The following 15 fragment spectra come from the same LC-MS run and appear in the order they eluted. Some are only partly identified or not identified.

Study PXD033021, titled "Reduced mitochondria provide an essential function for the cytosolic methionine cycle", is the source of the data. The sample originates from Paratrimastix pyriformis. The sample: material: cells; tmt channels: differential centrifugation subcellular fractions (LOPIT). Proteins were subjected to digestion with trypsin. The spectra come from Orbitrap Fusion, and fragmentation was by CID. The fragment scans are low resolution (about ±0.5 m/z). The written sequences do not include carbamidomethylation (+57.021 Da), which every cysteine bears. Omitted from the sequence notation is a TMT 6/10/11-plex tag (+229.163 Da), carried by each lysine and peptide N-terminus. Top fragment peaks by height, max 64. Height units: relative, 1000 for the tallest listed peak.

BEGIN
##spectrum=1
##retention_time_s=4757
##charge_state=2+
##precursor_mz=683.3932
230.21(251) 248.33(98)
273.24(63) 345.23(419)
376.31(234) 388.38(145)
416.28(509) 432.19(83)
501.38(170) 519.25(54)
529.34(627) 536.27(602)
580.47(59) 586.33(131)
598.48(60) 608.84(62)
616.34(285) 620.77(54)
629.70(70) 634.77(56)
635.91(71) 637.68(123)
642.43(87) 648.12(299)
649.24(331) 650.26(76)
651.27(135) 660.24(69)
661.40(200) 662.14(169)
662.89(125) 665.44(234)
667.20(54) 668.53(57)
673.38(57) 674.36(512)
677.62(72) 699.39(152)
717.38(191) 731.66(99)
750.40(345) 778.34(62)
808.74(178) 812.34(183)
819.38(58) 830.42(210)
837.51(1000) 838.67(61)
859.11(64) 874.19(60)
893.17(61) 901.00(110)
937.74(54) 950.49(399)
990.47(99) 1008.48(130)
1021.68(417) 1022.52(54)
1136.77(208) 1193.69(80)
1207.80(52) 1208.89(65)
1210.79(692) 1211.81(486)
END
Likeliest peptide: N(deam)AISTICK
Chance of being right: 99%
Elemental formula: C53[13C]8H106N12[15N]2O18S | Species: Paratrimastix pyriformis
Interpreted peaks:
* 345.23 = b1
* 376.31 = y1
* 416.28 = b2
* 501.38 = a3
* 519.25 = y2-NH3
* 529.34 = b3
* 536.27 = y2
* 616.34 = b4
* 649.24 = y3
* 650.26 = y3 13C
* 674.36 = p-H2O 2+
* 699.39 = b5-H2O
* 717.38 = b5
* 750.40 = y4
* 819.38 = y5-H2O
* 830.42 = b6
* 837.51 = y5
* 838.67 = y5 13C
* 950.49 = y6
* 990.47 = b7
* 1021.68 = y7
* 1022.52 = y7 13C

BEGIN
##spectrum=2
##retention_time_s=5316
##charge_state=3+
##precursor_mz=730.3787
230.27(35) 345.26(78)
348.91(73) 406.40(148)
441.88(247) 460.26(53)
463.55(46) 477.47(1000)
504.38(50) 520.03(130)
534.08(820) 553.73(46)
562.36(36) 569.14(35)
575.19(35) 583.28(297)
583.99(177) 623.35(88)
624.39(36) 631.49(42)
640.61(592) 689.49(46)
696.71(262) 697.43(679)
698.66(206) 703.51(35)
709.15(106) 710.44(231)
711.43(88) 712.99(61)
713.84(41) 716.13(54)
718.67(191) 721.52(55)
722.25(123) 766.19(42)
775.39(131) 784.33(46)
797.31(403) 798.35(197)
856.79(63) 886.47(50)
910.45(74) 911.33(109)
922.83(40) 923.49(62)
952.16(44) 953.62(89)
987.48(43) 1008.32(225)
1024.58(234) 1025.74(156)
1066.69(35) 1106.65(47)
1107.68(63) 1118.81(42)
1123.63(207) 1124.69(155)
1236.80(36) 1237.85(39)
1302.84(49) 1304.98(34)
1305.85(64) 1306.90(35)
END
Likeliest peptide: SHNQDAAIVNLSSYN(deam)GIR
Chance of being right: 98%
Elemental formula: C90[13C]4H150N27[15N]O32 | Species: Paratrimastix pyriformis
Interpreted peaks:
* 345.26 = y3
* 348.91 = b4 2+
* 406.40 = b5 2+
* 441.88 = b6 2+
* 460.26 = y4
* 477.47 = b7 2+
* 534.08 = b8 2+
* 562.36 = y10 2+
* 583.28 = b9 2+
* 623.35 = y5
* 624.39 = y5 13C
* 640.61 = b10 2+
* 696.71 = b11 2+ or b4
* 710.44 = y6
* 711.43 = y6 13C
* 775.39 = b13-H2O 2+ or b13-NH3 2+
* 797.31 = y7
* 798.35 = y7 13C
* 910.45 = y8
* 953.62 = b7
* 1008.32 = b17 2+
* 1024.58 = y9
* 1025.74 = y9 13C
* 1066.69 = b8
* 1106.65 = y10-NH3
* 1123.63 = y10
* 1124.69 = y10 13C
* 1236.80 = y11

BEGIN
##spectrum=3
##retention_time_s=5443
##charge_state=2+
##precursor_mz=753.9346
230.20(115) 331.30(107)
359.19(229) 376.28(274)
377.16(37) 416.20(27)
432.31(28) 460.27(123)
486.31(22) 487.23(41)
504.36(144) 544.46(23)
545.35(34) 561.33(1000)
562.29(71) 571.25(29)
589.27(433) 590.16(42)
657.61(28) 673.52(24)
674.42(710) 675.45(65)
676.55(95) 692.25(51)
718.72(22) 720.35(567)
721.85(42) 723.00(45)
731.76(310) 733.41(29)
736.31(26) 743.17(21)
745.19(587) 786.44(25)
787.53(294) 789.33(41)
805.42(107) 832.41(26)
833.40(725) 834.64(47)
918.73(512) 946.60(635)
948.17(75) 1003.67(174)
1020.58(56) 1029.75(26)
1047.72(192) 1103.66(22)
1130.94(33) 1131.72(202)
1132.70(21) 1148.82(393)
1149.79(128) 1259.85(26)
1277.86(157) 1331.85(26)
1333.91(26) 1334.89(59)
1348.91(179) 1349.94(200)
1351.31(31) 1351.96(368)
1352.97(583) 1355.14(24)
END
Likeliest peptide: ETQ(deam)MILGQK
Chance of being right: 99%
Elemental formula: C60[13C]8H117N13[15N]2O20S | Species: Paratrimastix pyriformis
Interpreted peaks:
* 331.30 = a1
* 359.19 = b1
* 376.28 = y1
* 377.16 = y1 13C
* 432.31 = a2
* 460.27 = b2
* 486.31 = y2-H2O
* 487.23 = y2-NH3
* 504.36 = y2
* 561.33 = y3 or a3
* 571.25 = b3-H2O
* 589.27 = b3
* 590.16 = b3 13C
* 674.42 = y4
* 675.45 = y4 13C
* 720.35 = b4
* 745.19 = p-H2O 2+
* 787.53 = y5
* 805.42 = a5
* 833.40 = b5
* 918.73 = y6
* 946.60 = b6
* 1003.67 = b7
* 1047.72 = y7
* 1103.66 = a8
* 1131.72 = b8 or y8-NH3
* 1148.82 = y8
* 1149.79 = y8 13C

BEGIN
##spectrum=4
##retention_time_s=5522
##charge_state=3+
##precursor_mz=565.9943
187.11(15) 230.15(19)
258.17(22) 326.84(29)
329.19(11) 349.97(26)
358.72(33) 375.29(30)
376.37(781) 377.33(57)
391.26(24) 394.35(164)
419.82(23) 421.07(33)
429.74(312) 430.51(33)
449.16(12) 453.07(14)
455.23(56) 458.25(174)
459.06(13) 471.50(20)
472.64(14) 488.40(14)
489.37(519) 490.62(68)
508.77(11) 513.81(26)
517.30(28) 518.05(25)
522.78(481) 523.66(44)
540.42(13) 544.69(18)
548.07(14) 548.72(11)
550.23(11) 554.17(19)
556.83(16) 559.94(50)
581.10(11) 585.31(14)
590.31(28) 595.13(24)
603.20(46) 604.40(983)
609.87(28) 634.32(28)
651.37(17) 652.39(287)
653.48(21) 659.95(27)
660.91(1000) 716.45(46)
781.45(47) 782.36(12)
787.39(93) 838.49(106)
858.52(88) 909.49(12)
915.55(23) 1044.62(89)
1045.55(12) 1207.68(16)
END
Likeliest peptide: GSAGTLAAGEYLK
Chance of being right: 99%
Elemental formula: C70[13C]8H128N16[15N]2O23 | Species: Paratrimastix pyriformis
Interpreted peaks:
* 326.84 = y3 2+
* 358.72 = b6 2+
* 376.37 = y1
* 377.33 = y1 13C
* 391.26 = y4 2+
* 394.35 = b7 2+
* 419.82 = y5 2+
* 429.74 = b8 2+
* 455.23 = y6 2+
* 458.25 = b9 2+
* 489.37 = y2
* 513.81 = b10-H2O 2+
* 522.78 = b10 2+
* 603.20 = b5
* 604.40 = b11 2+
* 634.32 = y3-H2O
* 652.39 = y3
* 653.48 = y3 13C
* 660.91 = b12 2+
* 716.45 = b6
* 781.45 = y4
* 782.36 = y4 13C
* 787.39 = b7
* 838.49 = y5
* 858.52 = b8
* 909.49 = y6
* 915.55 = b9
* 1044.62 = b10
* 1045.55 = b10 13C

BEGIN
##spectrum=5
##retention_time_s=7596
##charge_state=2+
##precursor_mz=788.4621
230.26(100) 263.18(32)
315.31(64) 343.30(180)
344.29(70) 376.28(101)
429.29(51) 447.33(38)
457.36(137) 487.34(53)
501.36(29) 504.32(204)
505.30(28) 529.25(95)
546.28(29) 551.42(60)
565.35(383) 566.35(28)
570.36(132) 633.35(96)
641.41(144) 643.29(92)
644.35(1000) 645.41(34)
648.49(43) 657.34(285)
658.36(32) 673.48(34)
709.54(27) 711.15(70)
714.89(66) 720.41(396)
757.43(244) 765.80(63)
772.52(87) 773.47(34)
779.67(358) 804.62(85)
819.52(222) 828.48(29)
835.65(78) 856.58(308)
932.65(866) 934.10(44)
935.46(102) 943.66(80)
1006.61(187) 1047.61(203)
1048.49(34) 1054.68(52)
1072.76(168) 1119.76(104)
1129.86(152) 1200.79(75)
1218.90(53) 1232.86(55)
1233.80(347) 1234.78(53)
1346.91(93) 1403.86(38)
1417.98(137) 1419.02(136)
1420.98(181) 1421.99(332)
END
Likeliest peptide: LWN(deam)LVSEQK
Chance of being right: 99%
Elemental formula: C67[13C]8H120N14[15N]2O20 | Species: Paratrimastix pyriformis
Interpreted peaks:
* 315.31 = a1
* 343.30 = b1
* 376.28 = y1
* 487.34 = y2-NH3
* 501.36 = a2
* 504.32 = y2
* 505.30 = y2 13C
* 529.25 = b2
* 633.35 = y3
* 644.35 = b3
* 645.41 = b3 13C
* 720.41 = y4
* 757.43 = b4
* 779.67 = p-H2O 2+
* 819.52 = y5
* 828.48 = a5
* 856.58 = b5
* 932.65 = y6
* 943.66 = b6
* 1047.61 = y7
* 1048.49 = y7 13C
* 1054.68 = b7-H2O
* 1072.76 = b7
* 1200.79 = b8
* 1233.80 = y8
* 1234.78 = y8 13C

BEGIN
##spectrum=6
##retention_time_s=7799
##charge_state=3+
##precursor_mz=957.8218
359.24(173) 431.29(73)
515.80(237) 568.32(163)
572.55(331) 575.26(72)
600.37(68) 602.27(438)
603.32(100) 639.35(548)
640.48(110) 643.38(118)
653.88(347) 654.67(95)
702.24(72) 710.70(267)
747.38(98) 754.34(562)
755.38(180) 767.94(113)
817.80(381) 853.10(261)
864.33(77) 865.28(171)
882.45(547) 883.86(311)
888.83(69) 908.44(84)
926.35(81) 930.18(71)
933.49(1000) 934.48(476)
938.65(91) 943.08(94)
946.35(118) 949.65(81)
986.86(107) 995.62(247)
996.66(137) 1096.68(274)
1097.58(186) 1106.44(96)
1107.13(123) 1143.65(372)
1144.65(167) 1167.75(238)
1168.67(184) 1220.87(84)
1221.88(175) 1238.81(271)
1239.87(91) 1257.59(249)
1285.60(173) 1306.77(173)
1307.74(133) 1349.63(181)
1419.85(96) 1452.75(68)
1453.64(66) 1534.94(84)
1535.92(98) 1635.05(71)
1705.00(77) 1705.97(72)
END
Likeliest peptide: EPGSFGEPLYLDVAATIQN(deam)AHQQR
Chance of being right: 95%
Elemental formula: C124[13C]4H196N33[15N]O41
Interpreted peaks:
* 359.24 = b1
* 431.29 = y3
* 568.32 = y4
* 572.55 = b9 2+
* 600.37 = b4
* 639.35 = y5
* 640.48 = y5 13C
* 653.88 = b10 2+
* 747.38 = b5
* 754.34 = y6
* 755.38 = y6 13C
* 767.94 = b12 2+
* 817.80 = b13 2+
* 853.10 = b14 2+
* 864.33 = y7-H2O
* 865.28 = y15 2+
* 882.45 = y7
* 888.83 = b15 2+
* 930.18 = b16-H2O 2+
* 933.49 = b7
* 934.48 = b7 13C
* 986.86 = b17-H2O 2+
* 995.62 = y8 or b17 2+
* 1096.68 = y9
* 1097.58 = y9 13C
* 1143.65 = b9
* 1144.65 = b9 13C
* 1167.75 = y10
* 1168.67 = y10 13C
* 1238.81 = y11
* 1239.87 = y11 13C
* 1257.59 = y23 2+
* 1285.60 = b22 2+
* 1306.77 = b10
* 1307.74 = b10 13C
* 1349.63 = b23 2+
* 1419.85 = b11
* 1452.75 = y13
* 1453.64 = y13 13C
* 1534.94 = b12
* 1535.92 = b12 13C
* 1705.00 = b14
* 1705.97 = b14 13C

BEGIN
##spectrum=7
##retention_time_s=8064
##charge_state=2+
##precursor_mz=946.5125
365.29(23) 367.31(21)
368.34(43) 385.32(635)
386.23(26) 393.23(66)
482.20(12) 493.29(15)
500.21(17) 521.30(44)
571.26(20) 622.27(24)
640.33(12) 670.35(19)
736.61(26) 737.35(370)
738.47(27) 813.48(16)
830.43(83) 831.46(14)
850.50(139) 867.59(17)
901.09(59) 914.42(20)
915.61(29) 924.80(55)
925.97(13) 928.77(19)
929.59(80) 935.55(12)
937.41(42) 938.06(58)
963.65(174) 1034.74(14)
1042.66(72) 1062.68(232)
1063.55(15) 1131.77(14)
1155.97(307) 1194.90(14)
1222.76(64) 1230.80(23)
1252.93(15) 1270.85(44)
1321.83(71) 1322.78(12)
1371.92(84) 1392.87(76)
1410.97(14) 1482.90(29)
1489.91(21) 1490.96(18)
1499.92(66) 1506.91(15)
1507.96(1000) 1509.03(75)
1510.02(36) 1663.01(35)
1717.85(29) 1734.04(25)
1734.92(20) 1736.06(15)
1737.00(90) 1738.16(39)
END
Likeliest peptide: YQTDLLVCVADPLR
Chance of being right: 99%
Elemental formula: C81[13C]4H139N20[15N]O25S | Species: Paratrimastix pyriformis
Interpreted peaks:
* 365.29 = a1
* 367.31 = y3-H2O
* 368.34 = y3-NH3
* 385.32 = y3
* 386.23 = y3 13C
* 393.23 = b1
* 521.30 = b2
* 737.35 = b4
* 738.47 = b4 13C
* 830.43 = y7
* 831.46 = y7 13C
* 850.50 = b5
* 929.59 = y8
* 963.65 = b6
* 1042.66 = y9
* 1062.68 = b7
* 1063.55 = b7 13C
* 1155.97 = y10
* 1222.76 = b8
* 1270.85 = y11
* 1321.83 = b9
* 1322.78 = b9 13C
* 1371.92 = y12
* 1392.87 = b10
* 1482.90 = y13-NH3
* 1489.91 = b11-H2O
* 1499.92 = y13
* 1507.96 = b11
* 1509.03 = b11 13C

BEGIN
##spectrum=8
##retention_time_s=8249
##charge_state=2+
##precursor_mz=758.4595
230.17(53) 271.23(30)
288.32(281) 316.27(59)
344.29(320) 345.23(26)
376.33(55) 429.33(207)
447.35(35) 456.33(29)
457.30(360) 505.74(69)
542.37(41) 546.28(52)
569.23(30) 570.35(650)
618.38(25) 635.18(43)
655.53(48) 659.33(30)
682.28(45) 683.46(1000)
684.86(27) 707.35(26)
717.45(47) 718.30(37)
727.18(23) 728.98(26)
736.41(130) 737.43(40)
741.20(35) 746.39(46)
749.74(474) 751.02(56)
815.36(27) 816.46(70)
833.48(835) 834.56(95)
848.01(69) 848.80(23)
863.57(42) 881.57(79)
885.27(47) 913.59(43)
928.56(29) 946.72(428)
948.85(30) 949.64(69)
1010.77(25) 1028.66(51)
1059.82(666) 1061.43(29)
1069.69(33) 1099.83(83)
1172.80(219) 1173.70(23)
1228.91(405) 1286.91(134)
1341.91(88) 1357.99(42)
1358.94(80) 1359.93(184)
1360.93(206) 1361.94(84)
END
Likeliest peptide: NILLPTFAQ(deam)LR
Chance of being right: 99%
Elemental formula: C68[13C]4H119N16[15N]O18 | Species: Paratrimastix pyriformis
Interpreted peaks:
* 271.23 = y2-NH3
* 288.32 = y2
* 316.27 = a1
* 344.29 = b1
* 429.33 = a2
* 457.30 = b2
* 542.37 = a3
* 570.35 = b3
* 618.38 = y5-NH3
* 655.53 = a4
* 683.46 = b4
* 736.41 = y6
* 737.43 = y6 13C
* 749.74 = p-H2O 2+
* 816.46 = y7-NH3
* 833.48 = y7
* 834.56 = y7 13C
* 863.57 = b6-H2O
* 881.57 = b6
* 928.56 = y8-H2O
* 946.72 = y8
* 1010.77 = b7-H2O
* 1028.66 = b7
* 1059.82 = y9
* 1099.83 = b8
* 1172.80 = y10
* 1173.70 = y10 13C
* 1228.91 = b9
* 1341.91 = b10

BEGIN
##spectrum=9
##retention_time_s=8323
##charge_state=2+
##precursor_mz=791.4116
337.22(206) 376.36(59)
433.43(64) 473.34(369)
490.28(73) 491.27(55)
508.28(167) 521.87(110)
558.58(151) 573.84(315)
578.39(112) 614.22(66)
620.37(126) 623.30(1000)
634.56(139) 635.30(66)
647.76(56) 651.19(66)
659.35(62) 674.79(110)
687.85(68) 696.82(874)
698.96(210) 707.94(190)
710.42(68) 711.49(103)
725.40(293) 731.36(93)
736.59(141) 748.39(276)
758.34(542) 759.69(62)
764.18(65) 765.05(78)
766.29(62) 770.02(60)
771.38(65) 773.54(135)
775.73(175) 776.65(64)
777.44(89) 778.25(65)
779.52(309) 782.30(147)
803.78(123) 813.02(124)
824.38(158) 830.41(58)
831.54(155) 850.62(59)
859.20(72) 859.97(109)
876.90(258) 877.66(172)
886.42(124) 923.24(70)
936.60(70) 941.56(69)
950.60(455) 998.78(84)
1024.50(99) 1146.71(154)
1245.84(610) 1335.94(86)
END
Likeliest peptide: GTAVTVQEMVFGN
Chance of being right: 99%
Elemental formula: C66[13C]4H113N16[15N]O22S | Species: Paratrimastix pyriformis
Interpreted peaks:
* 337.22 = y3
* 558.58 = b4
* 659.35 = b5
* 758.34 = b6
* 782.30 = p-H2O 2+
* 824.38 = y7
* 886.42 = b7
* 1024.50 = y9
* 1146.71 = b9
* 1245.84 = b10

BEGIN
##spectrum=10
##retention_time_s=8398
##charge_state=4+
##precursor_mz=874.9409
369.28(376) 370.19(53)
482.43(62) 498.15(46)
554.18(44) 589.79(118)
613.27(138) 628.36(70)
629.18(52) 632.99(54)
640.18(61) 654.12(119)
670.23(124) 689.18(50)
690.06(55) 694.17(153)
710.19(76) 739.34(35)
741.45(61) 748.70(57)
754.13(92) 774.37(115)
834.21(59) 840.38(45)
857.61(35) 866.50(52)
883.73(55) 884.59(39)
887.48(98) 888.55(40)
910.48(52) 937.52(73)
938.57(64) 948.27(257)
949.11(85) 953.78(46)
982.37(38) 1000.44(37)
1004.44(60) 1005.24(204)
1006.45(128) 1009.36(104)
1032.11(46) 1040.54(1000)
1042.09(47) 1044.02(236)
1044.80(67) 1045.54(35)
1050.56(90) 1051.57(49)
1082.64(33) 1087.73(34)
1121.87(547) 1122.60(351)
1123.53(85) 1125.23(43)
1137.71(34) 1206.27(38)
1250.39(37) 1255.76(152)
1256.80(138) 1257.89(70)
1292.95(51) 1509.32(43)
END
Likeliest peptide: VNHDAIDLAQAECVELAYPASW(kyn)ADAALPPR
Chance of being right: 85%
Elemental formula: C151[13C]4H239N40[15N]O49S | Species: Paratrimastix pyriformis
Interpreted peaks:
* 369.28 = y3
* 482.43 = y4
* 589.79 = b9 2+
* 628.36 = y12 2+
* 654.12 = b10 2+
* 739.34 = y7
* 754.13 = b12 2+
* 866.50 = y16 2+
* 948.27 = b15 2+
* 1000.44 = y9
* 1004.44 = b16 2+
* 1121.87 = b18 2+
* 1255.76 = y12
* 1256.80 = y12 13C

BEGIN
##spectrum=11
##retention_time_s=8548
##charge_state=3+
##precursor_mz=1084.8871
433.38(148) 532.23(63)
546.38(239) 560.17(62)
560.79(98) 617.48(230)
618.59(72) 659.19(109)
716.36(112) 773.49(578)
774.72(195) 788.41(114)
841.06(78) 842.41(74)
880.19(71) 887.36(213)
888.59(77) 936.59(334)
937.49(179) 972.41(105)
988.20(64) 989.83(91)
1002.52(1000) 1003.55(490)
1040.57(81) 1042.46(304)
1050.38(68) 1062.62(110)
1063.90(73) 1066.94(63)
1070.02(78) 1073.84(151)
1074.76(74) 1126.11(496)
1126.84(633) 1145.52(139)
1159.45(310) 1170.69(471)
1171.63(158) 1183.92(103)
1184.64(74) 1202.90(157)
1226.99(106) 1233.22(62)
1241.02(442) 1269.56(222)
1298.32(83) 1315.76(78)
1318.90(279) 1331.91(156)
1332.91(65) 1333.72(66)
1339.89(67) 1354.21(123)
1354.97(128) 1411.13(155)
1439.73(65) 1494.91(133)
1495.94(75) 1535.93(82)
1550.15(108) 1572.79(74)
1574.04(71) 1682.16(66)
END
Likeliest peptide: GCIVEVDPAPYAAWYEQ(deam)HYGVALGK
Chance of being right: 95%
Elemental formula: C145[13C]8H224N32[15N]2O42S | Species: Paratrimastix pyriformis
Interpreted peaks:
* 433.38 = y2
* 546.38 = y3
* 617.48 = y4
* 618.59 = y4 13C
* 716.36 = y5
* 773.49 = y6
* 788.41 = b5
* 841.06 = y12 2+
* 880.19 = b14 2+
* 887.36 = b6
* 936.59 = y7
* 937.49 = y7 13C
* 989.83 = y24 3+
* 1002.52 = b7
* 1003.55 = b7 13C
* 1042.46 = y16 2+
* 1073.84 = y8
* 1074.76 = y8 13C
* 1126.11 = y18 2+
* 1159.45 = b18 2+
* 1170.69 = b9
* 1171.63 = b9 13C
* 1183.92 = y19 2+
* 1184.64 = y9-H2O
* 1202.90 = y9
* 1233.22 = y20 2+
* 1241.02 = b19 2+
* 1269.56 = b20 2+
* 1318.90 = b21 2+
* 1331.91 = y10
* 1332.91 = y10 13C
* 1354.21 = b22 2+
* 1411.13 = b23 2+
* 1494.91 = y11
* 1495.94 = y11 13C
* 1572.79 = b13

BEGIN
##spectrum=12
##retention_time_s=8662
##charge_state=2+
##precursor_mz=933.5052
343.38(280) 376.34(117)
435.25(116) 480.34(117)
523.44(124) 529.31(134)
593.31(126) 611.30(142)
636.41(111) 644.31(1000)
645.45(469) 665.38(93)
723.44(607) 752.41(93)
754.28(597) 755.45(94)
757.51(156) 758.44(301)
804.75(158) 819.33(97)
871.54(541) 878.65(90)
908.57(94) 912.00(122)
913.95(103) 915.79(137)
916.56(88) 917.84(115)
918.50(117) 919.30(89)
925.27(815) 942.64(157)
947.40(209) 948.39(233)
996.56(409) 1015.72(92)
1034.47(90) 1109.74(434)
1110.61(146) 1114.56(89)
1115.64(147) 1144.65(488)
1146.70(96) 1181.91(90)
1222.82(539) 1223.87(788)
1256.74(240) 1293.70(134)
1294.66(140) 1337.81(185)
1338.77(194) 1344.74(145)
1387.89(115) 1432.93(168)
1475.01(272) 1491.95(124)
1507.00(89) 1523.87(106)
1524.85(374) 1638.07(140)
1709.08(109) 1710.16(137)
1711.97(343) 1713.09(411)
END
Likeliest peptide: LWDINSGVSTQ(deam)LFR
Chance of being right: 95%
Elemental formula: C82[13C]4H133N20[15N]O25 | Species: Paratrimastix pyriformis
Interpreted peaks:
* 343.38 = b1
* 435.25 = y3
* 529.31 = b2
* 644.31 = b3
* 645.45 = b3 13C
* 665.38 = y5
* 752.41 = y6
* 757.51 = b4
* 871.54 = b5
* 908.57 = y8
* 1015.72 = b7
* 1109.74 = y10
* 1110.61 = y10 13C
* 1114.56 = b8
* 1222.82 = y11
* 1337.81 = y12
* 1338.77 = y12 13C
* 1523.87 = y13

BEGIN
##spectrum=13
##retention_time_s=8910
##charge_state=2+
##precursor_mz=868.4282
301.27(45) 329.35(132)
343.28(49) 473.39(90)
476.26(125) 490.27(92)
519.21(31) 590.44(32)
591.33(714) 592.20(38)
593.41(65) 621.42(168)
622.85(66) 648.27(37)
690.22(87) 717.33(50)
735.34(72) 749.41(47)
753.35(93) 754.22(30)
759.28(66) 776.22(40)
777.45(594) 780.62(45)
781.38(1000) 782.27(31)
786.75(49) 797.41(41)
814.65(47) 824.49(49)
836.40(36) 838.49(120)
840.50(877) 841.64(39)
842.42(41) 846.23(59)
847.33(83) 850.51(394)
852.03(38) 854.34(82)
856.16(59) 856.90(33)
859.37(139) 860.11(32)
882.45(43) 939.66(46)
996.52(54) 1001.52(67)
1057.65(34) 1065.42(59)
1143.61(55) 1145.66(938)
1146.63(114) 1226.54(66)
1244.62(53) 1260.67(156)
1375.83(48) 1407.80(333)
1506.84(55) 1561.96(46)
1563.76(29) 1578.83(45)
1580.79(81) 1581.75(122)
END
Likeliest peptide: VFN(deam)GSFGGFTMWR
Chance of being right: 99%
Elemental formula: C79[13C]4H115N18[15N]O20S | Species: Paratrimastix pyriformis
Interpreted peaks:
* 301.27 = a1
* 329.35 = b1
* 343.28 = y2-H2O
* 476.26 = b2
* 591.33 = b3
* 592.20 = b3 13C
* 593.41 = y4
* 648.27 = b4
* 717.33 = b5-H2O
* 735.34 = b5
* 797.41 = y6
* 836.40 = y7-H2O
* 854.34 = y7
* 859.37 = p-H2O 2+
* 882.45 = b6
* 939.66 = b7
* 996.52 = b8
* 1001.52 = y8
* 1143.61 = b9
* 1145.66 = y10
* 1146.63 = y10 13C
* 1226.54 = b10-H2O
* 1244.62 = b10
* 1260.67 = y11
* 1375.83 = b11
* 1407.80 = y12
* 1561.96 = b12

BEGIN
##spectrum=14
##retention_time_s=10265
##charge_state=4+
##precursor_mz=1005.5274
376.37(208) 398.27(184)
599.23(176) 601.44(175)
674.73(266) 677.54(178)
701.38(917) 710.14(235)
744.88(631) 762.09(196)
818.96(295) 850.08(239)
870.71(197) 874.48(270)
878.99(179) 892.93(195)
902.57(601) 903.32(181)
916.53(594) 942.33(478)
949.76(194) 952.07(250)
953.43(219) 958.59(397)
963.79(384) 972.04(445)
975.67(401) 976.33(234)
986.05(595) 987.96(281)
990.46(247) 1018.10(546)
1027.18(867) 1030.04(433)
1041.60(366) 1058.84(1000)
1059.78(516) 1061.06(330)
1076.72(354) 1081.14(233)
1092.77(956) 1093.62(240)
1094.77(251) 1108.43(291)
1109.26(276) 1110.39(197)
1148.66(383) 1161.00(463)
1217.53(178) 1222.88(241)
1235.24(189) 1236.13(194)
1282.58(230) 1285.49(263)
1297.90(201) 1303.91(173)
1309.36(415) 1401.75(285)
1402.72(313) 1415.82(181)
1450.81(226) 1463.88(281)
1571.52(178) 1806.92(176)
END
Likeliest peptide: GILDYTAEPIVSSDIVGCQASSIFDGLSTM(ox)VIGK as its M+1 isotope
Chance of being right: 85%
Elemental formula: C171[13C]8H291N39[15N]2O58S2 | Species: Paratrimastix pyriformis
Interpreted peaks:
* 376.37 = y1
* 874.48 = b6-H2O
* 952.07 = b16 2+
* 1030.04 = y17 2+
* 1058.84 = y18 2+
* 1092.77 = b8
* 1108.43 = y19 2+
* 1303.91 = b23 2+
* 1309.36 = y23 2+
* 1401.75 = b11
* 1402.72 = b11 13C
* 1463.88 = y26 2+

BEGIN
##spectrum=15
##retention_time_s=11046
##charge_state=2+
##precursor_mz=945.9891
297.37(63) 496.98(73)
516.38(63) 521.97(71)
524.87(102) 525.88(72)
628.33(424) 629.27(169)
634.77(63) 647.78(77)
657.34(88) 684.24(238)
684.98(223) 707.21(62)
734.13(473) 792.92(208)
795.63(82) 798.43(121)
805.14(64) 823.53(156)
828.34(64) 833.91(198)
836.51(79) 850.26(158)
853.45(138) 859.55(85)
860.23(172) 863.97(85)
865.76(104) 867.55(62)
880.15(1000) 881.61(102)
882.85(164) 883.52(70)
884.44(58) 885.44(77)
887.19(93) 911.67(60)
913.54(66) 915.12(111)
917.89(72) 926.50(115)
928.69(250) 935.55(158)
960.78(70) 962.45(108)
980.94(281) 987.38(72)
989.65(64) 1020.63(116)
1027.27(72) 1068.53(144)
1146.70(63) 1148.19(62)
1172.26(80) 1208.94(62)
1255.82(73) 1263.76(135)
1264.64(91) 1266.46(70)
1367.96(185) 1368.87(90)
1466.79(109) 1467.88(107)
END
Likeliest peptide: GLDIPEVDWIVQYD
Chance of being right: 70%
Interpreted peaks:
* 297.37 = y2
* 628.33 = b4
* 629.27 = b4 13C
* 823.53 = y6
* 836.51 = b6-H2O
* 935.55 = b7-H2O
* 1068.53 = b8
* 1263.76 = y10
* 1264.64 = y10 13C
* 1367.96 = b10
* 1368.87 = b10 13C
* 1466.79 = b11
* 1467.88 = b11 13C